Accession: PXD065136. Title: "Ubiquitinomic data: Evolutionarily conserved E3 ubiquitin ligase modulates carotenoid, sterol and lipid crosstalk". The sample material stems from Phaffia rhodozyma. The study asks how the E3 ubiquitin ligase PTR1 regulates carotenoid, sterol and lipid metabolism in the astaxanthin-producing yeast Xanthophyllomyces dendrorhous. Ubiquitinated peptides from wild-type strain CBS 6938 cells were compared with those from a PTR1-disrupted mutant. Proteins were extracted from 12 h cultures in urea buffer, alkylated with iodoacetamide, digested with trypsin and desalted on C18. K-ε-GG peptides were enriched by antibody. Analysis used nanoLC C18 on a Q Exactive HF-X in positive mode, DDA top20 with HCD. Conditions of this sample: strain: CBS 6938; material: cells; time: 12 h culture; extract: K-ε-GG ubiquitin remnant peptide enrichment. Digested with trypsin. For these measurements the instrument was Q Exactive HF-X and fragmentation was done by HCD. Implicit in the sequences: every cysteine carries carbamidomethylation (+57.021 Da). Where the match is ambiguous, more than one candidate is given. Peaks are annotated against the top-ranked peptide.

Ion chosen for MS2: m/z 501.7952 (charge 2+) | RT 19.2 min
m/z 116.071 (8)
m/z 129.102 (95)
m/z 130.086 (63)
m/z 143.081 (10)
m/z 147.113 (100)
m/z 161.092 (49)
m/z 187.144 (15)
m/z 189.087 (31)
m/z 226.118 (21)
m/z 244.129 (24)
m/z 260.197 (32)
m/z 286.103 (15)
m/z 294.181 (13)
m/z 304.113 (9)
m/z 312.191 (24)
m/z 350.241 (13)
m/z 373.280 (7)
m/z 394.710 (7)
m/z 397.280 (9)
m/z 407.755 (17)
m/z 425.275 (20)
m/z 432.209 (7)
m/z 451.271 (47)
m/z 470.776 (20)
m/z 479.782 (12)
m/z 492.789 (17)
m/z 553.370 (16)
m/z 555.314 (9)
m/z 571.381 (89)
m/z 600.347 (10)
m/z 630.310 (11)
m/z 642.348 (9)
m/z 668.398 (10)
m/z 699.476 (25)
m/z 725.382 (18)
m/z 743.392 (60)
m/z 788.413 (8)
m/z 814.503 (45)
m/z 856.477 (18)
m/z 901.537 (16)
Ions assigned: {"y1": 147.113, "y2": 260.197, "y3": 373.280, "y5": 571.381, "y6": 699.476, "y6(2+)": 350.241, "y7": 814.503, "y7(2+)": 407.755, "y8": 901.537, "y8(2+)": 451.271, "b2": 189.087, "b3": 304.113, "b4": 432.209, "b6": 630.310, "b7": 743.392, "b8": 856.477, "y1-H2O": 129.102, "y1-NH3": 130.086, "y5-H2O": 553.370, "b3-H2O": 286.103, "b7-H2O": 725.382, "a2": 161.092, "p-H2O(2+)": 492.789, "DK internal": 244.129, "PTL-H2O internal": 294.181, "PTL internal": 312.191, "PTLI internal": 425.275}
Match: TSDKPTLIK (confidence 0.99)
PTMs: none; Elemental formula: C44H79N11O15; Monoisotopic mass: 1001.5757 Da; Matched intensity: 86%; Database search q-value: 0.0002; Protein match: Transketolase (A0A0F7SRS6); Protein positions: 237-245; Observed mass: 1001.576 Da; Order not fixed by the main ion series: P5-T6